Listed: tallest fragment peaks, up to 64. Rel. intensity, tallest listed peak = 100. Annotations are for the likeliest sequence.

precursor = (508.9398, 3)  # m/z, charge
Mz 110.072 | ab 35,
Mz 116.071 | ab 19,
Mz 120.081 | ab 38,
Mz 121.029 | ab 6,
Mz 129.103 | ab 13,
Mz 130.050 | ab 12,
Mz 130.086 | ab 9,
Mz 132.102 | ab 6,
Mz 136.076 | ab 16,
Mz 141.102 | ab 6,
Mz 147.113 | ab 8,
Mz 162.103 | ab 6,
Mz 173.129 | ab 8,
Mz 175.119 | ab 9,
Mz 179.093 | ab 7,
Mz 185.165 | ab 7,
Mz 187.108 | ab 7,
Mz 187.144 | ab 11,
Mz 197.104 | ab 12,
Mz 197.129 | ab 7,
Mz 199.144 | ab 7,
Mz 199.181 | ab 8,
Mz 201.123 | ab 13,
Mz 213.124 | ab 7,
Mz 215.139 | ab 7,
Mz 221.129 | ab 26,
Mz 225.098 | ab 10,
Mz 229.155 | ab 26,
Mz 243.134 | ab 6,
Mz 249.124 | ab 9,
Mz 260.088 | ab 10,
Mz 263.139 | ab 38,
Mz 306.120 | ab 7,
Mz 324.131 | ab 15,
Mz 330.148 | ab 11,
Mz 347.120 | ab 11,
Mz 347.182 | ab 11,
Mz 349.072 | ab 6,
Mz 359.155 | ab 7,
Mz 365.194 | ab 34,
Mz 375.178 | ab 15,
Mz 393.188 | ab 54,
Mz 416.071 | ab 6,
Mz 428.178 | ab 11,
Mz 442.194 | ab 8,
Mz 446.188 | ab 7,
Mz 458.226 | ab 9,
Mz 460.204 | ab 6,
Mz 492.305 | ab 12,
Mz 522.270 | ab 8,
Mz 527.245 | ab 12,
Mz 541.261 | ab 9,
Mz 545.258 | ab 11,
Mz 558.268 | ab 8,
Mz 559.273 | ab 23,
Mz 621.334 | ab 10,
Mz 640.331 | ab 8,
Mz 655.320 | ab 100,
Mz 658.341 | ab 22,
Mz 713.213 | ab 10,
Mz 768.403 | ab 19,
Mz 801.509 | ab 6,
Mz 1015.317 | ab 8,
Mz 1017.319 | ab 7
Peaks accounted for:
y6: 655.320
int. PASH: 393.188
y2: 263.139
immonium F: 120.081
immonium H: 110.072
b6: 559.273
b7: 658.341
y7: 768.403
b2: 201.123
int. SSGD: 347.120
int. SGD: 260.088
b6-H2O: 541.261
b7-H2O: 640.331
y5: 558.268
a2: 173.129
b5-H2O: 442.194
int. SGDV: 359.155
b5: 460.204
Sequence: LSSGDVVVIPASHPF
P(correct): 99%
Other candidates: -
Chemical formula: C70H109N17O21 | Mass error: -0.5 ppm | Share of listed intensity explained: 46% | Bond coverage: 8 of 14 | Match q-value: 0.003 | Cleavage: one end was not made by the enzyme

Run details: Enzymatic digestion was performed using trypsin. MS/MS acquired on Q Exactive.